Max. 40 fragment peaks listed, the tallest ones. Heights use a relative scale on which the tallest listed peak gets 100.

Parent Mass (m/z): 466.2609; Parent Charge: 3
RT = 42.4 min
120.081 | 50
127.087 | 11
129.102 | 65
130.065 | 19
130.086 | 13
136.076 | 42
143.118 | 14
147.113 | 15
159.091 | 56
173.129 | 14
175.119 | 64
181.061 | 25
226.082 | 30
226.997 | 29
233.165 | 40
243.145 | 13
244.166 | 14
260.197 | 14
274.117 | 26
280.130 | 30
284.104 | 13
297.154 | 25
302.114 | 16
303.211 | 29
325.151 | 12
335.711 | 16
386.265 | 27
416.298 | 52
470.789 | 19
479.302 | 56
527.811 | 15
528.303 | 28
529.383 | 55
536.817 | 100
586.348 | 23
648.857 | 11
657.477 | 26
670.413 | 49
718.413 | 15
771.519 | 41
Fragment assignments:
ion	m/z
imm W	159.091
y1	175.119
b2	226.082
internal NK	243.145
internal DW-CO	274.117
a3	297.154
internal DW	302.114
y2	303.211
b3	325.151
y6++	386.265
y3	416.298
y7-NH3++	470.789
y7++	479.302
y8-H2O++	527.811
y8-NH3++	528.303
y4	529.383
y8++	536.817
y9++	586.348
y5	657.477
y6	771.519
Possible peptides:
1) (-17.03)-QNVDWNKLIKR (99%)
Molecular formula: C63H101N19O17 | Calculated mass: 1395.7623 Da | Precursor error: -1.0 ppm | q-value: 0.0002 | From protein: Histone acetyltransferase KAT6A (KAT6A, Q92794) | Location: 95-105 | Precursor neutral mass: 1395.761 Da

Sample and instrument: The biological source of the sample is Homo sapiens. The peptides result from digestion with trypsin. Setup: Orbitrap Exploris 480, HCD.